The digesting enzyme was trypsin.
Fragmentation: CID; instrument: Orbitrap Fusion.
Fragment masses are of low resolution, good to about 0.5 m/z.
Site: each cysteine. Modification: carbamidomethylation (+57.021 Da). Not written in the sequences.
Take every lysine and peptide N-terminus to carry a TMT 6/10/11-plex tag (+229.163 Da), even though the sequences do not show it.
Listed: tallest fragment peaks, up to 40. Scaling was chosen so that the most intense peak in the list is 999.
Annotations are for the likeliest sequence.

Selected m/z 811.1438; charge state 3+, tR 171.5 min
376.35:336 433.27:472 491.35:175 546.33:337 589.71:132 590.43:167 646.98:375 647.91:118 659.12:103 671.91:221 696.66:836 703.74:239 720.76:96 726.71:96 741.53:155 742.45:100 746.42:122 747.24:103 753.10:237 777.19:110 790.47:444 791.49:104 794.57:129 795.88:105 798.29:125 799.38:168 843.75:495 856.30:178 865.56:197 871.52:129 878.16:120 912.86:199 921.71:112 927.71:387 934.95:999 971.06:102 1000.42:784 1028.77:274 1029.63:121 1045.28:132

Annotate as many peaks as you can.
376.35 y1 | 491.35 y2 | 590.43 y3 | 790.47 y5 | 927.71 y6 | 777.19 y12++ | 1045.28 y16++ | 646.98 b9++ | 696.66 b10++ | 753.10 b11++ | 921.71 b14++ | 971.06 b15++ | 1028.77 b16++ | 791.49 y5 isotope

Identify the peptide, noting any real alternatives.
IWNVHSVLNVLHSLVDK
How sure: 0.99

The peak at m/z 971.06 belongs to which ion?
The peak at m/z 971.06 is b15++: the first 15 residues (IWNVHSVLNVLHSLV), charge 2+.

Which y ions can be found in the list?
y1, y2, y3, y5, y6, y12 and y16.

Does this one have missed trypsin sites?
No, none.